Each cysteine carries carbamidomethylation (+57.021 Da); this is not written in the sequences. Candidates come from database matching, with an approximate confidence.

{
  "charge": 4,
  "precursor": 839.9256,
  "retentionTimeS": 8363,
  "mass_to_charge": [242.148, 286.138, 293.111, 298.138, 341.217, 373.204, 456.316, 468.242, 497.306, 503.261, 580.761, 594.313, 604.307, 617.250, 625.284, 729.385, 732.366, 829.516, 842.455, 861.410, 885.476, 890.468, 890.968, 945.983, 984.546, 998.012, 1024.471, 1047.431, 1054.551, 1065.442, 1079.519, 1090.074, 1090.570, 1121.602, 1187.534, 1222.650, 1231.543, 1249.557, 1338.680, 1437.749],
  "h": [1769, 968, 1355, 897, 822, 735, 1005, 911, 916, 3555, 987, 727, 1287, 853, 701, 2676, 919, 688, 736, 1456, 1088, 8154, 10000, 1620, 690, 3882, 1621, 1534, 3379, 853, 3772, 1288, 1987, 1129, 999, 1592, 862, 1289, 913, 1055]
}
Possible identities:
#1 SSSGGPGSPYTSLAISQPAEFITHVELNRPEK, strong, 90%
Monoisotopic mass: 3355.6684 Da | Explained intensity: 58% | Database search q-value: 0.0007 | Organism: Sparus aurata
Interpreted peaks: int. PAE 298.138 | y(3) 373.204 | b(8) 617.250 | y(7) 885.476 | y(15)++ 890.468 | y(15)++ M+1 890.968 | y(16)-NH3++ 945.983 | y(8) 984.546 | y(17)++ 998.012 | b(12)-H2O 1047.431 | y(18)++ 1054.551 | b(12) 1065.442 | y(19)++ 1090.074 | y(19)++ M+1 1090.570 | y(9) 1121.602 | y(10) 1222.650 | b(14)-H2O 1231.543 | b(14) 1249.557

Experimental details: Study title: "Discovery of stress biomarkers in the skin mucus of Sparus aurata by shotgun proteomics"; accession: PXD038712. Sampled organism(s): Sparus aurata. Conditions of this sample: material: skin mucus; treatment: hypoxia. enzyme=trypsin. Spectra were acquired on Q Exactive.